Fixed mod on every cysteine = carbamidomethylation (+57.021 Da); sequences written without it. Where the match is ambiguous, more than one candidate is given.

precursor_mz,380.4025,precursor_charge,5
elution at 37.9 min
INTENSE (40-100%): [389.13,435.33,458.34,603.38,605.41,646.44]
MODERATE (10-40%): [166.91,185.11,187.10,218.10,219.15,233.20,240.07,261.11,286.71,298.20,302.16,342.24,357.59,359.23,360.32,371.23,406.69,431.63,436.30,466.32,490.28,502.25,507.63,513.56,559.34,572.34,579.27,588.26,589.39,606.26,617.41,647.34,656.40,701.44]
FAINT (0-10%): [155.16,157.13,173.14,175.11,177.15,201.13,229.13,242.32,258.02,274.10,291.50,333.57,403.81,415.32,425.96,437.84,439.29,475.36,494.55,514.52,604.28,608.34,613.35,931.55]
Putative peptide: IFVGGIK[Label:13C(6)15N(2)]EDTEEHHLR[Label:13C(6)15N(4)] [50%]; else LFVGGIK[Label:13C(6)15N(2)]EDTEEHHLR[Label:13C(6)15N(4)] [50%]
Neutral mass: 1896.976 Da
Annotated peaks, taking the likeliest candidate: y1 (185.11) | y3^2+ (218.10) | a2 (233.20) | b2 (261.11) | y4^2+ (286.71) | y2 (298.20) | b3-18 (342.24) | b3 (360.32) | y3 (435.33) | y3 13C (436.30) | y7^2+ (466.32) | a6 (559.34) | y4 (572.34) | y9^2+ (588.26) | y10^2+ (656.40) | y5 (701.44) | y7 (931.55)

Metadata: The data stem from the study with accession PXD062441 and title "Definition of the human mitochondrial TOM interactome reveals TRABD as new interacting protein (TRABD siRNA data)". Taxon: Homo sapiens. Proteins were cut into peptides with trypsin. Instrument: Orbitrap Ascend (fragmentation by HCD). Fragment m/z values are accurate only to about 0.5.